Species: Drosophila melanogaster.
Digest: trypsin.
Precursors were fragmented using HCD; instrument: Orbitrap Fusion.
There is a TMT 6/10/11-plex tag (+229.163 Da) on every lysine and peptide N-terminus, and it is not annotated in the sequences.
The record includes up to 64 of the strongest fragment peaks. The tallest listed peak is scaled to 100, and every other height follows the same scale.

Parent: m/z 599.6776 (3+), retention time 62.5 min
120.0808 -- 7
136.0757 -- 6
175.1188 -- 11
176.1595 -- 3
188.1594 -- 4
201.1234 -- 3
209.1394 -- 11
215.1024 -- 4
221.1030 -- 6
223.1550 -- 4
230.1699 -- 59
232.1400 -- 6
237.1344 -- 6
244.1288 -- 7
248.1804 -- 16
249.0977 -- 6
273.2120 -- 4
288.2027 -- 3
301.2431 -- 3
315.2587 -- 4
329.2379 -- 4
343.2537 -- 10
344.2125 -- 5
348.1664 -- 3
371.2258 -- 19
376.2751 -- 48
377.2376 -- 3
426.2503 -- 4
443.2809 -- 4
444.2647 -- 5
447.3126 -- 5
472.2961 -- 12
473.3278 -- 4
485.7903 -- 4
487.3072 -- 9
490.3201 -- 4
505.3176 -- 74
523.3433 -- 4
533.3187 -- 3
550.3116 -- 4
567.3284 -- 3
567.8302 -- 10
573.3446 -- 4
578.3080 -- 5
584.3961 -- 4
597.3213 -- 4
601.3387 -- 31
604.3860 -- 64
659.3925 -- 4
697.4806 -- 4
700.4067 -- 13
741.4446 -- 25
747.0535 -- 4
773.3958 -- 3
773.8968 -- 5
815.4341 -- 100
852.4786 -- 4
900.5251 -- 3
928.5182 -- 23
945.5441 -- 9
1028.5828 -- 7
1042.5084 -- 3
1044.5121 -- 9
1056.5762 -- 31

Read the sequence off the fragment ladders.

Precursor (3+) at m/z 599.6776: neutral mass 1796.011 Da.

Beginning at water plus a proton (19.018), read the y ions from the C-terminus:
y1 376.2751: +357.2573 = K(+229.16)
y2 505.3176: +129.0425 = E
y3 604.3860: +99.0684 = V
y4 741.4446: +137.0586 = H
From the last y ion to the intact peptide (MH+): 1055.57 = residues left unassigned

Starting from a proton (1.007), the b series reads from the N-terminus:
b1 343.2537: +342.2464 = L/I with the terminal +229.16
b2 472.2961: +129.0424 = E
b3 601.3387: +129.0426 = E
b4 700.4067: +99.0680 = V
b5 815.4341: +115.0274 = D
b6 928.5182: +113.0841 = L/I
b7 1056.5762: +128.0580 = Q

The peptide assignment is LEEVDLQHVEK, for which the calculated mass is 1796.009 Da. Note that the steps do not separate L from I.

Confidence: 0.99
Assignments: 209.1394 [internal HV-28], 215.1024 [internal VD], 230.1699 [tag ion], 237.1344 [internal HV], 315.2587 [a(1)], 343.2537 [b(1)], 371.2258 [y(4)^2+], 376.2751 [y(1)], 426.2503 [y(5)-18^2+], 472.2961 [b(2)], 487.3072 [y(2)-18], 505.3176 [y(2)], 573.3446 [a(3)], 597.3213 [b(8)^2+], 601.3387 [b(3)], 604.3860 [y(3)], 700.4067 [b(4)], 741.4446 [y(4)], 815.4341 [b(5)], 852.4786 [y(5)-17], 900.5251 [a(6)], 928.5182 [b(6)], 1028.5828 [a(7)], 1056.5762 [b(7)]